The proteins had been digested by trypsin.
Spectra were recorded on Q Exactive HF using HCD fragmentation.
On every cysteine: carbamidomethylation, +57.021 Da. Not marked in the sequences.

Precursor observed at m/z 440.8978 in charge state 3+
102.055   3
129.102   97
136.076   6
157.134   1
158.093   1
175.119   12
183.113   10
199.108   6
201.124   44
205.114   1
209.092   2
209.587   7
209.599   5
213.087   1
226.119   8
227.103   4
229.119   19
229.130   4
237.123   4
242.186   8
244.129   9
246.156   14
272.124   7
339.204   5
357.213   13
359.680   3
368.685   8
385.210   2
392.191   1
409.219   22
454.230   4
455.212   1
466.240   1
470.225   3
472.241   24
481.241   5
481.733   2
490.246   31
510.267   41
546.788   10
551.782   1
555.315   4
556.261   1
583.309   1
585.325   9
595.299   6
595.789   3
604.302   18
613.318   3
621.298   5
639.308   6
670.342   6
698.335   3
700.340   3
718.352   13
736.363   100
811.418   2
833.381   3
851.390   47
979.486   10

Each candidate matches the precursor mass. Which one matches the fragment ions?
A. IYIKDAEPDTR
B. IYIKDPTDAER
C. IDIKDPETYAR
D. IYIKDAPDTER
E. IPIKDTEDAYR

C, peptide IDIKDPETYAR.

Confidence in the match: very strong
Fragment ions:
y1 175.119
y2 246.156
y3 409.219
y3^2 205.114
y4 510.267
y5 639.308
y6 736.363
y6^2 368.685
y7 851.390
y8 979.486
y8^2 490.246
y9^2 546.788
y10^2 604.302
b2 229.119
b5 585.325
b7 811.418
y1-NH3 158.093
y2-NH3 229.130
y3-NH3 392.191
y5-H2O 621.298
y6-H2O 718.352
y6-H2O^2 359.680
y7-H2O 833.381
y8-H2O^2 481.241
y8-NH3^2 481.733
y10-H2O^2 595.299
y10-NH3^2 595.789
a2 201.124
int PE-CO 199.108
int PE-H2O 209.092
int DP 213.087
int PE 227.103
int IK 242.186
int KD 244.129
int DIK 357.213
int KDPE 470.225
int DIKD 472.241
E immonium 102.055
Y immonium 136.076